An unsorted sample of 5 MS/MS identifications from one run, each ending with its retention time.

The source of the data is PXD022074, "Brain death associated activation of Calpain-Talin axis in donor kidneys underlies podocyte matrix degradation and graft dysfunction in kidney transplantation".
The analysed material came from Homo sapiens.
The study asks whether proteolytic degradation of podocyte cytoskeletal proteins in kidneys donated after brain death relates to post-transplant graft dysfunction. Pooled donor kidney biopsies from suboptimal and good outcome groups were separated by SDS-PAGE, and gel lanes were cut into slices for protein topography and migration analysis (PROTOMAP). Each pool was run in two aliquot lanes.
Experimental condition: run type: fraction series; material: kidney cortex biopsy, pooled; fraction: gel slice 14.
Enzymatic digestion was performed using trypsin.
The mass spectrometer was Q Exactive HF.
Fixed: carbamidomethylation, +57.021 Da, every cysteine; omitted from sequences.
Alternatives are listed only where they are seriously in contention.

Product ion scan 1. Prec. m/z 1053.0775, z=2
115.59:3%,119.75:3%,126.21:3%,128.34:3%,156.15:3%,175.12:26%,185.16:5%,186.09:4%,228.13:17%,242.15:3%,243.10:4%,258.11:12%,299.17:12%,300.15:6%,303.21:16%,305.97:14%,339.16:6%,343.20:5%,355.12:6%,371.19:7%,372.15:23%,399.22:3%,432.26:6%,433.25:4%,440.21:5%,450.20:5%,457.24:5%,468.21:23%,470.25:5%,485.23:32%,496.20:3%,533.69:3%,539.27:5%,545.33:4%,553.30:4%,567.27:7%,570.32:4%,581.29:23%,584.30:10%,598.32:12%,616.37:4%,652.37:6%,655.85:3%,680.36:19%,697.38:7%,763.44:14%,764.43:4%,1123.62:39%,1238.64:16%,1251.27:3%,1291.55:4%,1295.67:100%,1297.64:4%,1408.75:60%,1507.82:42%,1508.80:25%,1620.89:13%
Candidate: LNAGEIVIGDGGFVFALEKR
Confidence in the match: 0.99
Marked peaks:
y1 +R: 175.12
y2 +K: 303.21
y3 +E: 432.26
y4 +L: 545.33
y5 +A: 616.37
y6 +F: 763.44
y10: 1123.62
y11 +D: 1238.64
y12 +G: 1295.67
y13 +I: 1408.75
y14 +V: 1507.82
y15 +I: 1620.89
b2 +LN: 228.13
b3 +A: 299.17
b5 +GE: 485.23
b6 +I: 598.32
b7 +V: 697.38
y10-H2O++: 553.30
b4-NH3: 339.16
b5-NH3: 468.21
b6-NH3: 581.29
b7-NH3: 680.36
a5: 457.24
a6: 570.32
int(NA): 186.09
int(AGE): 258.11
int(GEI): 300.15
int(AGEI): 371.19
int(NAGE): 372.15
int(GEIV): 399.22
Eluted at 89.3 min

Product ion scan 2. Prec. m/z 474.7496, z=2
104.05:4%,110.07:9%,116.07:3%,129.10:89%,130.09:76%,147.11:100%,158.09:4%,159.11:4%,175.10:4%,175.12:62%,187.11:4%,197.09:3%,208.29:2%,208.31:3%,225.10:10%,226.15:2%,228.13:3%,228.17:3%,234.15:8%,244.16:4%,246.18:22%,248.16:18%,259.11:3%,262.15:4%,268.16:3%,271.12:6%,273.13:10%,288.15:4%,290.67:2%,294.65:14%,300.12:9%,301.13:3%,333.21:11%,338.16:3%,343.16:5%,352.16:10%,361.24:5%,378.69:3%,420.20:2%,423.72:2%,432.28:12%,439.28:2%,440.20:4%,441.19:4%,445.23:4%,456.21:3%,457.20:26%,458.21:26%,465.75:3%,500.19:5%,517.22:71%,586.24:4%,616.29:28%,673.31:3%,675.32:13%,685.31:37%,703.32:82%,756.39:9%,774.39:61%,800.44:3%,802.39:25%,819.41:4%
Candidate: MRNDVSVK
Confidence in the match: 0.99
Marked peaks:
y1 +K: 147.11
y2 +V: 246.18
y3 +S: 333.21
y4 +V: 432.28
b2 +MR: 288.15
b4 +ND: 517.22
b4++: 259.11
b5 +V: 616.29
b6 +S: 703.32
b6++: 352.16
b7 +V: 802.39
y1-H2O: 129.10
y1-NH3: 130.09
y2-H2O: 228.17
b2-NH3: 271.12
b4-NH3: 500.19
b6-H2O: 685.31
b6-H2O++: 343.16
a6: 675.32
a7: 774.39
precursor-H2O++: 465.75
int(VS-CO): 159.11
int(VS): 187.11
imm M: 104.05
Eluted at 22.0 min

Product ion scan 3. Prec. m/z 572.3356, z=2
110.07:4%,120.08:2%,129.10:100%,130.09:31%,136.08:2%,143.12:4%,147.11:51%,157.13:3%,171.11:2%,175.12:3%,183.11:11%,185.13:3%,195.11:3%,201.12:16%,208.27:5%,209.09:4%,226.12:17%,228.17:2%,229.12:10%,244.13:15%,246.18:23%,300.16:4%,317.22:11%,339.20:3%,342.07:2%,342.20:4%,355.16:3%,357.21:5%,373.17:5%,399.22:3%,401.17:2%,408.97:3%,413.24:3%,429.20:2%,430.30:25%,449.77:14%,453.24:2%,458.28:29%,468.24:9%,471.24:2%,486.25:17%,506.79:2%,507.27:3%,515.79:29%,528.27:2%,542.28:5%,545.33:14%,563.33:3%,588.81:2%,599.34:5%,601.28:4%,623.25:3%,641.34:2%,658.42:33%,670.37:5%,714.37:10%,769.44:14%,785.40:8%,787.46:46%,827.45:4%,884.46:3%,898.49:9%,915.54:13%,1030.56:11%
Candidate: LDKELDLAVK
Confidence in the match: 0.99
Marked peaks:
y1 +K: 147.11
y2 +V: 246.18
y3 +A: 317.22
y4 +L: 430.30
y5 +D: 545.33
y6 +L: 658.42
y7 +E: 787.46
y8 +K: 915.54
y8++: 458.28
y9++ +D: 515.79
b2 +LD: 229.12
b3 +K: 357.21
b4 +E: 486.25
b5 +L: 599.34
b6 +D: 714.37
b7 +L: 827.45
b8 +A: 898.49
y1-H2O: 129.10
y1-NH3: 130.09
y2-H2O: 228.17
y7-H2O: 769.44
y8-NH3++: 449.77
y9-H2O++: 506.79
y9-NH3++: 507.27
b3-H2O: 339.20
b4-H2O: 468.24
a2: 201.12
precursor-H2O++: 563.33
int(AV-CO): 143.12
int(LA-CO): 157.13
int(AV): 171.11
int(LA): 185.13
int(DK): 244.13
int(DLA): 300.16
int(LDL): 342.20
int(DKE-H2O): 355.16
int(DKE): 373.17
int(DLAV): 399.22
int(LDLA): 413.24
int(ELDL): 471.24
Eluted at 37.9 min

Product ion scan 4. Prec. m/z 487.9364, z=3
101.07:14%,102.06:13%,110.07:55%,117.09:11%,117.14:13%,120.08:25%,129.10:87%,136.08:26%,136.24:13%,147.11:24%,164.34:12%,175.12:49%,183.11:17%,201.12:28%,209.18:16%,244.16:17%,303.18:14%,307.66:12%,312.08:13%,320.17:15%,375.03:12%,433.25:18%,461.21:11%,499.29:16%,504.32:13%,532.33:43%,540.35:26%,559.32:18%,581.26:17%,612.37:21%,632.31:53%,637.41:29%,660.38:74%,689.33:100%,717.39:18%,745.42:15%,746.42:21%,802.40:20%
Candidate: YRIVQLGGSNAQR
Confidence in the match: 0.99
Marked peaks:
y1 +R: 175.12
y2 +Q: 303.18
y6: 632.31
y7 +G: 689.33
y8 +L: 802.40
b2 +YR: 320.17
b3 +I: 433.25
b4 +V: 532.33
b5 +Q: 660.38
y6-H2O++: 307.66
imm Q: 101.07
imm Y: 136.08
Eluted at 33.3 min

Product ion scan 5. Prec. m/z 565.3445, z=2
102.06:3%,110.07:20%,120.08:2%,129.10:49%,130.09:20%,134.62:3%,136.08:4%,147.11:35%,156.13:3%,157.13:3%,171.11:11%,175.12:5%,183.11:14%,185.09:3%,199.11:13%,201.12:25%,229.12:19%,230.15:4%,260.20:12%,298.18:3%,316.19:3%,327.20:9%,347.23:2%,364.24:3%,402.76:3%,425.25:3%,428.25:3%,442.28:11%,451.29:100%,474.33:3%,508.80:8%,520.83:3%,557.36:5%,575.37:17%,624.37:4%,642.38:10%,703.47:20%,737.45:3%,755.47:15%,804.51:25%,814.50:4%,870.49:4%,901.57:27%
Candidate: LDPTKTTLLK
Confidence in the match: 0.99
Marked peaks:
y1 +K: 147.11
y2 +L: 260.20
y4 +TL: 474.33
y5 +T: 575.37
y6 +K: 703.47
y7 +T: 804.51
y7++: 402.76
y8 +P: 901.57
y8++: 451.29
y9++ +D: 508.80
b2 +LD: 229.12
b8: 870.49
y1-H2O: 129.10
y1-NH3: 130.09
y5-H2O: 557.36
y8-H2O++: 442.28
a2: 201.12
a3: 298.18
int(PT-CO): 171.11
int(PT): 199.11
int(TK): 230.15
int(TTL): 316.19
int(PTK): 327.20
int(PTKT): 428.25
int(PTKTTL): 642.38
Eluted at 36.8 min